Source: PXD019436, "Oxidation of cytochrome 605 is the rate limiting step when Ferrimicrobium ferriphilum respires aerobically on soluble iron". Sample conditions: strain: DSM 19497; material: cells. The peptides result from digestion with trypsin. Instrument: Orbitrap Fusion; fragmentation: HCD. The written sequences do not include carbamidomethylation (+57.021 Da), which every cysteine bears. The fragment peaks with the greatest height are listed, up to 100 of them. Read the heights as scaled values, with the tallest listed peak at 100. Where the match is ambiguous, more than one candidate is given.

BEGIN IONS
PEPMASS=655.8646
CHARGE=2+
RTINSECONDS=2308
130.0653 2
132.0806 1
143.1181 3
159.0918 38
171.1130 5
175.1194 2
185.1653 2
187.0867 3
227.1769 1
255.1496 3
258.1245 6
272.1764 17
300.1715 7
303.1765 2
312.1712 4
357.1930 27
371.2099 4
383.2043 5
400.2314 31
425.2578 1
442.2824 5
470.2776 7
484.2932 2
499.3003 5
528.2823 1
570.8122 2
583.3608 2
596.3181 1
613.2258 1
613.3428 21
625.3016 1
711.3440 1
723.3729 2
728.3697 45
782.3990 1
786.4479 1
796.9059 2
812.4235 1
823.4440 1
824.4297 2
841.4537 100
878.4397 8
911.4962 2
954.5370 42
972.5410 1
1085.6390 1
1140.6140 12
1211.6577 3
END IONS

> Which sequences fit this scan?
VAWILDNVPGAR 0.99

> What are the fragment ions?
y(8): 841.45
y(7): 728.37
y(9): 954.54
Imm-W: 159.09
y(4): 400.23
b(3): 357.19
y(6): 613.34
int(WI-CO): 272.18
y(10): 1140.61
b(4): 470.28
int(WI): 300.17
int(AW): 258.12
a(4): 442.28
y(4)-NH3: 383.20
y(5): 499.30
b(2): 171.11
int(AWI): 371.21
a(2): 143.12
y(11): 1211.66
y(1): 175.12
y(10) 2+: 570.81
int(AWIL): 484.29
y(8)-NH3: 824.43
b(5): 583.36
b(8): 911.50
y(3): 303.18
int(IL): 227.18
y(6)-NH3: 596.32
y(8)-H2O: 823.44
y(7)-NH3: 711.34
int(WILD): 528.28
b(7): 812.42

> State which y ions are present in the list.
y1, y3, y4, y5, y6, y7, y8, y9, y10 and y11.